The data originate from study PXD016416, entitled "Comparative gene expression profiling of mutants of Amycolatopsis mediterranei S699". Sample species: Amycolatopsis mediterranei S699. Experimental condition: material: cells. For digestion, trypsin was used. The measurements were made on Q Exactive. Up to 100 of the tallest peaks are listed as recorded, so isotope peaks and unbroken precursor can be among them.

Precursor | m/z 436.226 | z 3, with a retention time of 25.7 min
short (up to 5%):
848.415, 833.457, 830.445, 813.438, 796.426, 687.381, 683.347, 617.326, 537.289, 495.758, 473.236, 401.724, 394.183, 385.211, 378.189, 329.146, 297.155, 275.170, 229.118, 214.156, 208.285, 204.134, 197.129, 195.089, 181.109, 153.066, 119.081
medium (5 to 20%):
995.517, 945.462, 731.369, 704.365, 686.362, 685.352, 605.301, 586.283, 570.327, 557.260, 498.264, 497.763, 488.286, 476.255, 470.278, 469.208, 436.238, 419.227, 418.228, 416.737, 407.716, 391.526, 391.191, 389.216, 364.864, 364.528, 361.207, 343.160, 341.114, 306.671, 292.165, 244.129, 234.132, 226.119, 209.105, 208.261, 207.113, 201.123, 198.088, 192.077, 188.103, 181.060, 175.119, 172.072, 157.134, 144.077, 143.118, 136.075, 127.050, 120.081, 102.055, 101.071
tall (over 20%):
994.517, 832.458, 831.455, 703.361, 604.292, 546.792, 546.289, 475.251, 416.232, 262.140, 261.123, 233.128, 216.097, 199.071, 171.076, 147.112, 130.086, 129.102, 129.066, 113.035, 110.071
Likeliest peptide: TNPYKVEGGVDK (prob. 99%)
PTMs: none | Chemical formula: C57H91N15O20 | Calculated mass: 1305.6565 Da | Bonds covered: 10 of 11 | From protein: Pyrophosphate--fructose 6-phosphate 1-phosphotransferase (pfp, Q9AGC0) | Position in protein: 73-84 | Precursor neutral mass: 1305.656 Da | Order not shown by the fragments: T1-N2
What each peak is:
  147.112 y1+ +K
  262.140 y2+ +D
  361.207 y3+ +V
  181.109 y3++
  418.228 y4+ +G
  475.251 y5+ +G
  604.292 y6+ +E
  703.361 y7+ +V
  831.455 y8+ +K
  416.232 y8++
  994.517 y9+ +Y
  497.763 y9++
  546.289 y10++ +P
  364.528 y10+++
  216.097 b2+ +TN
  129.102 y1-H2O+
  130.086 y1-NH3+
  244.129 y2-H2O+
  586.283 y6-H2O+
  685.352 y7-H2O+
  813.438 y8-H2O+
  407.716 y8-NH3++
  537.289 y10-H2O++
  198.088 b2-H2O+
  199.071 b2-NH3+
  188.103 a2+
  201.123 internal VE-CO
  229.118 internal VE
  233.128 internal PY-CO
  261.123 internal PY
  292.165 internal YK
  329.146 internal GGVD
  343.160 internal VEGG
  389.216 internal PYK
  488.286 internal PYKV
  617.326 internal PYKVE
  102.055 immonium E
  136.075 immonium Y
  234.132 internal PY-CO iso1
  364.864 y10+++ iso1
  416.737 y8++ iso1
  476.255 y5+ iso1
  498.264 y9++ iso1
  546.792 y10++ iso1
  686.362 y7-H2O+ iso1
  704.365 y7+ iso1
  832.458 y8+ iso1
  833.457 y8+ iso2
  995.517 y9+ iso1